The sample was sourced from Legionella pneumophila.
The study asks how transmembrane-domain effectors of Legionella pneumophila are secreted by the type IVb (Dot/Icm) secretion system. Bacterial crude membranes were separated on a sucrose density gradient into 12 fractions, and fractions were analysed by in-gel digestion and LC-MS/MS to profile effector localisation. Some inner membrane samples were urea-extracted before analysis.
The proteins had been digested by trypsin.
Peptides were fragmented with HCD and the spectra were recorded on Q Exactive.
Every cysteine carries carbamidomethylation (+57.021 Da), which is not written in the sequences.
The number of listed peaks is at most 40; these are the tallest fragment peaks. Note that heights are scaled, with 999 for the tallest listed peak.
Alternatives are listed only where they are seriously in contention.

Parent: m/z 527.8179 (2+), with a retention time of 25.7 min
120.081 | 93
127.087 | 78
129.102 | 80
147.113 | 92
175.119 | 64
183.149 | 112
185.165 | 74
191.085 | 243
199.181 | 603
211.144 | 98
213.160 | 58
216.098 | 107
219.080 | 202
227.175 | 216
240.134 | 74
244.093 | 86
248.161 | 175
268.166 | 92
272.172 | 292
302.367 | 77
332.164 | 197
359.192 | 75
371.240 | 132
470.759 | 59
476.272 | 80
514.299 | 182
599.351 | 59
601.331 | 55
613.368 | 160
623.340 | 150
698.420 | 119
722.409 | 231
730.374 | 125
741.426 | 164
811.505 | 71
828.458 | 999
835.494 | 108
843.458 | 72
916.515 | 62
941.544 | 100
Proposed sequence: ILSGAVLEPR [99%]
Formula: C47H83N13O14
Matched intensity: 49%
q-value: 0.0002
Precursor neutral mass: 1053.621 Da
Residues whose order the peaks leave open: G4-A5, L7-E8
Labelled peaks:
m/z 175.119: y1+
m/z 185.165: internal VL-CO
m/z 199.181: a2+
m/z 213.160: internal VL
m/z 216.098: internal SGA
m/z 227.175: b2+
m/z 272.172: y2+
m/z 514.299: y4+
m/z 613.368: y5+
m/z 741.426: y7+
m/z 828.458: y8+
m/z 941.544: y9+